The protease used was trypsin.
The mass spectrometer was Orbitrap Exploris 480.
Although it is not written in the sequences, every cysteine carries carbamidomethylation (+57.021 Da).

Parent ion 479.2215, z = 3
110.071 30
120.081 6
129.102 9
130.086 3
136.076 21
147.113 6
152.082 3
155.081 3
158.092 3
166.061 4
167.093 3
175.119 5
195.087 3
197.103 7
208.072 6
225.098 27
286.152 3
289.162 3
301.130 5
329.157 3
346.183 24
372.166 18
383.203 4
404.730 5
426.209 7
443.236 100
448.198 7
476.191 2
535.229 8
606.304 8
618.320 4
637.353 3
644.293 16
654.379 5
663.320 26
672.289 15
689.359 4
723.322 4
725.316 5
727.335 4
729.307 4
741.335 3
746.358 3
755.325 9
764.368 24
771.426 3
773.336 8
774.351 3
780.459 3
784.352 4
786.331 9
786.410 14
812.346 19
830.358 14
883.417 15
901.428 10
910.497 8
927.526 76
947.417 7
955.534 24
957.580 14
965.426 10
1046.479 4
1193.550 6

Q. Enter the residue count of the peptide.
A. 13 residues in total.

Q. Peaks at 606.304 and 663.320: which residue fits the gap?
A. The spacing comes out at 57.016. That corresponds to glycine (G), residue mass 57.021.

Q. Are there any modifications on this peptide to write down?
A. Negative.

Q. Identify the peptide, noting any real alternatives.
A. SHFYHTGYPGGGR 99%

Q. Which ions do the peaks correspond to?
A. 110.071 is Imm-H, 120.081 is Imm-F, 136.076 is Imm-Y, 155.081 is int PG, 158.092 is y(1)-NH3+, 175.119 is y(1)+, 197.103 is a(2)+, 225.098 is b(2)+, 289.162 is y(3)+, 301.130 is int YH, 329.157 is y(4)-NH3+, 346.183 is y(4)+, 372.166 is b(3)+, 426.209 is y(5)-NH3+, 443.236 is y(5)+, 448.198 is int HFY, 535.229 is b(4)+, 606.304 is y(6)+, 644.293 is a(5)+, 663.320 is y(7)+, 672.289 is b(5)+, 746.358 is y(8)-H2O+, 755.325 is b(6)-H2O+, 764.368 is y(8)+, 773.336 is b(6)+, 812.346 is b(7)-H2O+, 830.358 is b(7)+, 883.417 is y(9)-H2O+, 901.428 is y(9)+, 1046.479 is y(10)-H2O+, 1193.550 is y(11)-H2O+

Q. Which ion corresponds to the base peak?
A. The ion observed at m/z 443.236 is y(5)+. It represents the last 5 residues (PGGGR), charge 1+.

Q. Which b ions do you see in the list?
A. b2, b3, b4, b5, b6 and b7.

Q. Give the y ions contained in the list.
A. y1, y3, y4, y5, y6, y7, y8 and y9.